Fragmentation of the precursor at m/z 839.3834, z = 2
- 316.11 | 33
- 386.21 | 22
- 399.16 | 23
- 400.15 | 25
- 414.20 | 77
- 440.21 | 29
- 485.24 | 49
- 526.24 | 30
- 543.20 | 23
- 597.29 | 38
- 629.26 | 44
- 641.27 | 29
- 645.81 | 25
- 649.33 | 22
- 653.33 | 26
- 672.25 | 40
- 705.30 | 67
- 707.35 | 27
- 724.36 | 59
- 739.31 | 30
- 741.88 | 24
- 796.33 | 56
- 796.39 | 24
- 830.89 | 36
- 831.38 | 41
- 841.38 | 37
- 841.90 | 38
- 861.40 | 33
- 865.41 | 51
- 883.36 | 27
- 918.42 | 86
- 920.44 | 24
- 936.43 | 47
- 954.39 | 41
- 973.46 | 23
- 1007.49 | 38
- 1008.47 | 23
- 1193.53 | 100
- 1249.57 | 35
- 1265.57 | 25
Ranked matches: {"EGEIAM(+15.99)LGGVGEENEK": "90%"}
Modified residues: oxidation on M6
Theoretical neutral mass: 1676.7563 Da
Matched intensity: 21%
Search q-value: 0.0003
Precursor neutral mass: 1676.752 Da
Fragment assignments: 705.30 (y6), 861.40 (y8), 918.42 (y9), 1249.57 (y12), 316.11 (b3), 973.46 (b10), 629.26 (b6-H2O)

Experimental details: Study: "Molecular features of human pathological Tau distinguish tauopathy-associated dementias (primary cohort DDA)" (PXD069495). Species sampled: Homo sapiens. Recorded for this sample: material: cerebral cortex; clinical group: chronic traumatic encephalopathy; extract: sarkosyl-insoluble fraction. Cleavage enzyme: trypsin. The instrument was timsTOF Pro.